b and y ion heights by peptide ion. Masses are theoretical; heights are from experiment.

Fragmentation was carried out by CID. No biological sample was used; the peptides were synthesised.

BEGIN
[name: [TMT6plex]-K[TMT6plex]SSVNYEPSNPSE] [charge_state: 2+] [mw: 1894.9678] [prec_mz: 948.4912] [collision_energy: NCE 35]
# mz	Height	ion
1266.709	100.0	b7
782.922	81.0	b10^2
633.858	50.0	b7^2
630.273	35.0	y6
874.965	19.0	b12^2
1137.667	19.0	b6
1564.837	19.0	b10
860.561	11.0	b4
974.604	11.0	b5
332.145	9.0	y3
725.901	8.0	b9^2
831.449	8.0	b11^2
682.385	7.0	b8^2
569.337	5.0	b6^2
587.428	5.0	b1
1450.794	5.0	b9
759.316	4.0	y7
446.188	3.0	y4
761.492	3.0	b3
674.460	2.0	b2
922.379	2.0	y8
1036.422	1.0	y9
END

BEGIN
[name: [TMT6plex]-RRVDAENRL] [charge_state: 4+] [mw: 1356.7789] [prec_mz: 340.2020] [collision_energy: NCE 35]
# mz	Height	ion
252.827	100.0	b4^3
602.326	14.0	y5
319.521	5.0	b6^3
402.246	4.0	y3
409.569	3.0	b8^3
181.462	2.0	b2^3
321.224	2.0	b3^2
357.535	2.0	b7^3
214.485	1.0	b3^3
271.690	1.0	b2^2
276.506	1.0	b5^3
378.738	1.0	b4^2
END

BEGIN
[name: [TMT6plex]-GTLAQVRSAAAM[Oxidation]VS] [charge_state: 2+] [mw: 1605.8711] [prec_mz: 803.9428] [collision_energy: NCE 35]
# mz	Height	ion
701.887	100.0	b12^2
751.422	100.0	b13^2
628.370	60.0	b11^2
700.419	40.0	b5
END

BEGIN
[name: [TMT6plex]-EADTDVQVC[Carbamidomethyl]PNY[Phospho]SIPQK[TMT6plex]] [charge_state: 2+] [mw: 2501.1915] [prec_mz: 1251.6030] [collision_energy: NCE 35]
# mz	Height	ion
601.387	100.0	y3
1087.547	60.0	b8
761.352	47.0	b5
1158.576	33.0	y7
1901.819	30.0	b14
545.277	28.0	b3
988.478	28.0	b7
860.420	24.0	b6
1415.659	21.0	y9
376.276	17.0	y1
1741.855	17.0	y12
1957.929	9.0	y14
801.503	7.0	y5
1514.728	7.0	y10
714.471	6.0	y4
1044.533	6.0	y6
646.325	4.0	b4
1255.629	4.0	y8
1701.703	4.0	b12
430.250	3.0	b2
1458.673	3.0	b11
1788.735	3.0	b13
1856.881	3.0	y13
504.334	2.0	y2
928.944	2.0	y13^2
1072.500	2.0	y16^2
359.213	1.0	b1
628.318	1.0	y8^2
708.333	1.0	y9^2
757.867	1.0	y10^2
END

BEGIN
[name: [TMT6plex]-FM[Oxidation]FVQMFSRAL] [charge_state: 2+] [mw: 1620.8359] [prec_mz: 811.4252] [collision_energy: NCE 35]
# mz	Height	ion
745.878	100.0	b10^2
710.359	66.7	b9^2
770.411	66.7	b4
724.381	33.3	y6
END

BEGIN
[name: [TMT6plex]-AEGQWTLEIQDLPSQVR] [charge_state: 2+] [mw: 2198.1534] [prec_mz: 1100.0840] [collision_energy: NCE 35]
# mz	Height	ion
699.415	100.0	y6
1500.753	82.0	b11
699.883	33.0	y12^2
1055.584	20.0	y9
1144.584	20.0	b8
1257.668	18.0	b9
586.331	17.0	y5
1613.837	14.0	b12
615.330	13.0	b4
801.409	13.0	b5
1398.759	13.0	y12
1184.627	11.0	y10
430.250	10.0	b2
902.457	10.0	b6
1015.541	10.0	b7
942.500	9.0	y8
1297.711	9.0	y11
1769.918	9.0	y15
1584.838	7.0	y13
814.442	6.0	y7
1385.726	6.0	b10
402.246	3.0	y3
487.271	3.0	b3
885.463	3.0	y15^2
471.754	1.0	y8^2
489.278	1.0	y4
649.359	1.0	y11^2
949.984	1.0	y16^2
1712.897	1.0	y14
1898.961	1.0	y16
END

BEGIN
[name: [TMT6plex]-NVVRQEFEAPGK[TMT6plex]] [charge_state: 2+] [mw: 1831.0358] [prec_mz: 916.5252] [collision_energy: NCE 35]
# mz	Height	ion
1231.663	100.0	b8
530.350	80.0	y3
601.387	80.0	y4
1302.700	60.0	b9
877.498	25.0	y6
955.552	25.0	b6
376.276	20.0	y1
443.282	10.0	b2
542.350	10.0	b3
698.451	10.0	b4
826.510	10.0	b5
1102.621	10.0	b7
1134.599	10.0	y8
1456.775	10.0	b11
433.297	5.0	y2
616.335	5.0	b8^2
730.430	5.0	y5
744.922	5.0	y11^2
1006.541	5.0	y7
END

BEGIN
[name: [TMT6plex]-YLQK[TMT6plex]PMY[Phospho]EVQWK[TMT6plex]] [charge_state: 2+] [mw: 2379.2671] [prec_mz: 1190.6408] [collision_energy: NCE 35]
# mz	Height	ion
991.634	100.0	b4
1389.648	87.0	y8
994.528	24.0	y11^2
562.355	22.0	y2
634.376	16.0	b3
1003.007	14.0	b11^2
690.414	13.0	y3
789.482	12.0	y4
1292.595	12.0	y7
1818.927	12.0	b10
376.276	11.0	y1
1690.868	11.0	b9
506.318	9.0	b2
1591.800	8.0	b8
1746.905	8.0	y9
393.234	7.0	b1
909.967	7.0	b10^2
1219.727	7.0	b6
918.525	6.0	y5
796.403	5.0	b8^2
1161.554	5.0	y6
1462.757	5.0	b7
873.956	4.0	y9^2
1988.048	3.0	y11
731.882	2.0	b7^2
845.938	2.0	b9^2
1088.687	2.0	b5
END

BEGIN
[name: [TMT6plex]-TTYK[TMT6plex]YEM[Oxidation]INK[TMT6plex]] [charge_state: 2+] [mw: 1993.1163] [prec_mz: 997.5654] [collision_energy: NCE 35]
# mz	Height	ion
1244.693	100.0	b6
952.587	66.7	b4
490.319	50.0	y2
750.438	50.0	y4
1115.650	50.0	b5
376.276	33.3	y1
879.481	33.3	y5
1042.544	33.3	y6
603.403	16.7	y3
832.460	16.7	y9^2
1504.812	16.7	b8
1618.855	16.7	b9
END

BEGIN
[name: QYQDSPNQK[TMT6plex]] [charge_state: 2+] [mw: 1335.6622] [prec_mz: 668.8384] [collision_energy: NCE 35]
# mz	Height	ion
715.430	100.0	y4
604.809	67.0	y8^2
802.462	26.0	y5
376.276	25.0	y1
917.489	23.0	y6
622.247	17.0	b5
459.248	14.0	y6^2
504.334	13.0	y2
618.377	10.0	y3
358.219	9.0	y4^2
1045.548	9.0	y7
523.277	8.0	y7^2
401.735	7.0	y5^2
292.129	6.0	b2
535.215	6.0	b4
961.401	5.0	b8
420.188	4.0	b3
833.342	3.0	b7
END

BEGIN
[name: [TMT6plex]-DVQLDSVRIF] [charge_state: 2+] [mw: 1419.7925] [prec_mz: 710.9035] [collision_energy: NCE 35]
# mz	Height	ion
800.435	100.0	b5
572.324	95.0	b3
621.372	90.0	y5
345.197	19.0	b1
1076.610	18.0	y9
444.266	11.0	b2
685.408	11.0	b4
887.467	11.0	b6
977.541	10.0	y8
628.364	9.0	b9^2
849.483	7.0	y7
736.399	6.0	y6
986.536	6.0	b7
435.271	3.0	y3
534.340	3.0	y4
END

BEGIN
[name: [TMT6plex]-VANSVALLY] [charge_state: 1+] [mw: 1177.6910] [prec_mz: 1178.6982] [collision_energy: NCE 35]
# mz	Height	ion
884.540	100.0	b7
997.624	94.0	b8
771.456	80.0	b6
700.419	44.0	b5
601.351	20.0	b4
514.319	10.0	b3
400.276	4.0	b2
END

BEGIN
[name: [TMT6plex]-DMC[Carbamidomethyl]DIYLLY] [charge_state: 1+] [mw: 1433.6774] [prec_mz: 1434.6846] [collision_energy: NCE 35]
# mz	Height	ion
1253.611	100.0	b8
1140.527	89.0	b7
1027.443	48.0	b6
751.295	41.0	b4
864.379	26.0	b5
636.268	2.0	b3
476.238	1.0	b2
END